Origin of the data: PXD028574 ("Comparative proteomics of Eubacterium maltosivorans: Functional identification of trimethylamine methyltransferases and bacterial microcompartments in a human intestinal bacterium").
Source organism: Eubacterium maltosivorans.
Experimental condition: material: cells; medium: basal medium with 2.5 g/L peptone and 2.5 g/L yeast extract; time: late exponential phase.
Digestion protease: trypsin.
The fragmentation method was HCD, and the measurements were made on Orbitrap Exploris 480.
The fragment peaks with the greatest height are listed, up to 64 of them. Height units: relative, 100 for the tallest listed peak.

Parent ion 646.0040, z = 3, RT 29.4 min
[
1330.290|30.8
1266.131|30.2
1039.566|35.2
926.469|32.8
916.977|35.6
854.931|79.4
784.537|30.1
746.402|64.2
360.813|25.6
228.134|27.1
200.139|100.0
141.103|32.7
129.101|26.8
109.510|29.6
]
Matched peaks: 129.101 (y1-H2O+), 200.139 (a2+), 228.134 (b2+), 746.402 (y13++), 854.931 (y15++), 926.469 (y8+), 1039.566 (y9+)
Plausible peptides:
  NLCNPIEIIKDENGHVK (confidence 90%)
Molecular formula: C83H138N24O27S; Share of listed intensity explained: 63%; Protein match: 4Fe-4S dicluster domain-containing protein (CPZ25_006590, A0A4P9C6H4); Taxon: Eubacterium maltosivorans; Precursor neutral mass: 1934.990 Da